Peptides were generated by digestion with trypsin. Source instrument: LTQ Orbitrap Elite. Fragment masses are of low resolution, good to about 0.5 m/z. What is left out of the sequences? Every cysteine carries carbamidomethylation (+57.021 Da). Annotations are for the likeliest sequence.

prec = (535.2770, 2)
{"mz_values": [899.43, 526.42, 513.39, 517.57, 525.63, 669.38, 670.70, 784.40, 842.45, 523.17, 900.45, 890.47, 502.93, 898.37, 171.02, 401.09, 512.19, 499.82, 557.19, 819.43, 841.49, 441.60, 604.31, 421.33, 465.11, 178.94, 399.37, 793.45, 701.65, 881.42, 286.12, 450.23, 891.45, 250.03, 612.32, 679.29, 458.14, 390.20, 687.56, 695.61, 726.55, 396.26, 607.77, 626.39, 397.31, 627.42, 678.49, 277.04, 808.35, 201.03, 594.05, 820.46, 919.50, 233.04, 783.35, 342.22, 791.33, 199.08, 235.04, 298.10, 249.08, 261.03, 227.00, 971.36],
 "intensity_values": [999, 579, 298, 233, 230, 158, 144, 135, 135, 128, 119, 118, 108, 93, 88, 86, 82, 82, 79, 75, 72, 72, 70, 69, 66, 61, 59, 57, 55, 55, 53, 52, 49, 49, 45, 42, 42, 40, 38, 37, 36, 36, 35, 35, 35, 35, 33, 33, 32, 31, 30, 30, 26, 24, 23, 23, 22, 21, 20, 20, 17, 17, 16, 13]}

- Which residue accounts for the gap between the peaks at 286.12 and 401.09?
  For a gap of 114.97, the match is aspartate (D), with residue mass 115.03.

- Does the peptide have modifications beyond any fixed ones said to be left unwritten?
  Yes. Mods: a SILAC label on K10.

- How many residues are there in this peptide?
  It has 10 residues.

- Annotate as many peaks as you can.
  y2 = 298.10 | y3 = 399.37 | y4 = 513.39 | y5 = 612.32 | y6 = 669.38 | y7 = 784.40 | y8 = 899.43 | y8^2+ = 450.23 | y9^2+ = 499.82 | b2 = 171.02 | b3 = 286.12 | b4 = 401.09 | b5 = 458.14 | b6 = 557.19 | b9 = 919.50 | y8-H2O = 881.42 | prec-H2O^2+ = 526.42 | y8 13C = 900.45

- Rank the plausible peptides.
    AVDDGVNTFK[Label:2H(4)], high